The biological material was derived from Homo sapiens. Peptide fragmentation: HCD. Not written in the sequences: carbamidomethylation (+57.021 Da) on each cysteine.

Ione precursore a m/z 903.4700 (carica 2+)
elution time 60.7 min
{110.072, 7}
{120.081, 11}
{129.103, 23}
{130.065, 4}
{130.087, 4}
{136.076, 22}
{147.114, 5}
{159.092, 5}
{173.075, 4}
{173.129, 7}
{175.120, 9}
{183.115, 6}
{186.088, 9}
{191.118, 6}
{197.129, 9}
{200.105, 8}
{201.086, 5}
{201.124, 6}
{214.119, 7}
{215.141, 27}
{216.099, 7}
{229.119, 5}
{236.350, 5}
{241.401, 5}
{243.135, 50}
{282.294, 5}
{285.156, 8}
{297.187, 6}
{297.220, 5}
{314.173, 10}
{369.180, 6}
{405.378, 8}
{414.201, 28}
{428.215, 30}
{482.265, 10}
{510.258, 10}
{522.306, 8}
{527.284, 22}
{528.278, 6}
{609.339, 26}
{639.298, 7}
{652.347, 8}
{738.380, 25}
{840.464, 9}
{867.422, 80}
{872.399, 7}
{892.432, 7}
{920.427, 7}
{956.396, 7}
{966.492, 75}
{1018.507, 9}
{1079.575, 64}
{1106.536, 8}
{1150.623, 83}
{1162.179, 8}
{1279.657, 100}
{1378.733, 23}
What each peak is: y1 +R 175.12; y4 +SFL 522.31; y5 +S 609.34; y6 +E 738.38; y7 +E 867.42; y8 +V 966.49; y9 +L 1079.58; y10 +A 1150.62; y11 +E 1279.66; y12 +V 1378.73; b2 +LE 243.14; b3 +A 314.17; b4 +N 428.22; b5 +V 527.28; b5-NH3 510.26; b6-NH3 639.30; a2 215.14; int AN 186.09; int EA 201.09; int VE-CO 201.12; int NV 214.12; int VE 229.12; int ANV 285.16; int EANV 414.20; immonium F 120.08
Match: LEANVEALVEESSFLR (prob. 99%)
Modified residues: none
Chemical formula: C79H128N20O28
Precursor mass error: +2.6 ppm
Matched intensity: 75%
Precursor neutral mass: 1804.925 Da